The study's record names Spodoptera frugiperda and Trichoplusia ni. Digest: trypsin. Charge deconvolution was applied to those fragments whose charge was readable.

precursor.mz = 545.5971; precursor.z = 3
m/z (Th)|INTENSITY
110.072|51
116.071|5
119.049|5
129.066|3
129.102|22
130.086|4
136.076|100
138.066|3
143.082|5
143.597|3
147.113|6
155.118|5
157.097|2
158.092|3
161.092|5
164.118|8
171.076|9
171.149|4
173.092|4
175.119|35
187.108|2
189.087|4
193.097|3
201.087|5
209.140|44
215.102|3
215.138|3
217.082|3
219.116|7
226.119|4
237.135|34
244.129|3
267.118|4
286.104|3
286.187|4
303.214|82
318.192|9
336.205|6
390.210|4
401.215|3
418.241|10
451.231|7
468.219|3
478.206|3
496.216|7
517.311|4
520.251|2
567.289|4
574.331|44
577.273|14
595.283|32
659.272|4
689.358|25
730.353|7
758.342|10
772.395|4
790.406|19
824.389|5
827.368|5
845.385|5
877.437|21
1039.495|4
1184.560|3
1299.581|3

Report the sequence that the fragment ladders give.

Given a precursor m/z of 545.5971 and a charge of 3+, the neutral mass equals 1633.769 Da.

The y series goes from the C-terminus, and its starting value is water plus a proton (19.018):
y1 175.119: +156.101 = R
y2 303.214: +128.095 = K
y3 418.241: +115.027 = D
y4 517.311: +99.070 = V
y5 574.331: +57.020 = G
y6 689.358: +115.027 = D
y7 790.406: +101.048 = T
y8 877.437: +87.031 = S
y(n) 1184.560: +307.123 = unidentified residues
y(n) 1299.581: +115.021 = D
Step from the final y ion to the whole peptide (MH+): 335.20 = unidentified residues

b series (read from the N-terminus; start 1.007, a proton):
b2 237.135: +236.128 = a gap, perhaps H + V
b3 336.205: +99.070 = V
b4 451.231: +115.026 = D
b6 595.283: +144.052 = a gap, perhaps G + S
b7 758.342: +163.059 = Y
b8 845.385: +87.043 = S

So far the sequence reads <236.128>VD<144.052>YSTDGVDKR, with masses in place of the unread parts.

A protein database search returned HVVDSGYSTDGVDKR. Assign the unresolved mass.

236.128 = HV (calculated 236.127)
144.052 = SG (calculated 144.053)
The peptide's calculated mass is 1633.770 Da.

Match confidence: confident
Annotated peaks: 110.072 immonium H, 129.102 internal-GV-CO, 136.076 immonium Y, 143.597 y2-NH3++, 157.097 internal-GV, 158.092 y1-NH3, 161.092 internal-ST-CO, 171.076 internal-ST-H2O, 175.119 y1, 187.108 internal-VD-CO, 189.087 internal-ST, 209.140 a2, 215.102 internal-VD, 217.082 internal-TD, 226.119 b4++, 237.135 b2, 244.129 internal-DK, 286.187 y2-NH3, 303.214 y2, 318.192 b3-H2O, 336.205 b3, 401.215 y3-NH3, 418.241 y3, 451.231 b4, 517.311 y4, 520.251 b5-H2O, 567.289 a6, 574.331 y5, 577.273 b6-H2O, 595.283 b6, 689.358 y6, 730.353 a7, 758.342 b7, 772.395 y7-H2O, 790.406 y7, 827.368 b8-H2O, 845.385 b8, 877.437 y8, 1184.560 y11, 1299.581 y12